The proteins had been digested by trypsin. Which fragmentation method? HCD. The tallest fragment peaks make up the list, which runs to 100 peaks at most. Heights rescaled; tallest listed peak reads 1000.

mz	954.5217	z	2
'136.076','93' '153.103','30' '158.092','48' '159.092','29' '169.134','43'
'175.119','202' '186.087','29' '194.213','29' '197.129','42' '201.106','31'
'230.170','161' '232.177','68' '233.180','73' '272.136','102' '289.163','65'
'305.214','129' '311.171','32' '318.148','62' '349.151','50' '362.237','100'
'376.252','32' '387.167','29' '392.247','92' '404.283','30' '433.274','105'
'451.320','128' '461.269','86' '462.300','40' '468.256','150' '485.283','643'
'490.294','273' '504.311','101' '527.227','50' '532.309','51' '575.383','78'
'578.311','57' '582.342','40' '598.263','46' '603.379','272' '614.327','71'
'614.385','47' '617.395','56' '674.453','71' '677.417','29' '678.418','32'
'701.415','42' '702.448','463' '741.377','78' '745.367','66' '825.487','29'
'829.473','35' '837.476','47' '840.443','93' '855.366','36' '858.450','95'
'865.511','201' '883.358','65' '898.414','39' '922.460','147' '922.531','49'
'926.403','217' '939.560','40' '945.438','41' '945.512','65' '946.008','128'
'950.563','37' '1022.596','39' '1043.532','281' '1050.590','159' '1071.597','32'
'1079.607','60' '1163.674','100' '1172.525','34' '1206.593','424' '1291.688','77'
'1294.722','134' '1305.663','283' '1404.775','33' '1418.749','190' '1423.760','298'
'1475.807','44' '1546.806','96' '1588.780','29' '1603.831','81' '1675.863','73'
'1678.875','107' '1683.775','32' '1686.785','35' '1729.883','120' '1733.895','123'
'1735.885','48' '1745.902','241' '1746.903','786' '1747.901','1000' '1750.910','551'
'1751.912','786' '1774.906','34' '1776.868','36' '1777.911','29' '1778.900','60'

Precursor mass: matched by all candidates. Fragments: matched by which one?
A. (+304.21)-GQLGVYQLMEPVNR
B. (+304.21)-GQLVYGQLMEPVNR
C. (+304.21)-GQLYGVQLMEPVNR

B. b and y ions matched to peaks: 18 for A, 21 for B and 18 for C.

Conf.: 99%
Explained peaks:
mz,ion
175.12,y1
289.16,y2
485.28,y4
614.33,y5
745.37,y6
858.45,y7
1043.53,y9
1206.59,y10
1305.66,y11
1418.75,y12
1546.81,y13
362.24,b1
490.29,b2
603.38,b3
702.45,b4
865.51,b5
922.53,b6
1050.59,b7
1163.67,b8
1294.72,b9
1423.76,b10
158.09,y1-17
272.14,y2-17
468.26,y4-17
840.44,y7-18
462.30,a2
575.38,a3
674.45,a4
1022.60,a7
945.51,prec-18^2+
946.01,prec-17^2+
169.13,internal PV-28
186.09,internal GQ
197.13,internal PV
311.17,internal PVN
349.15,internal YGQ
136.08,Y immonium
305.21,intact tag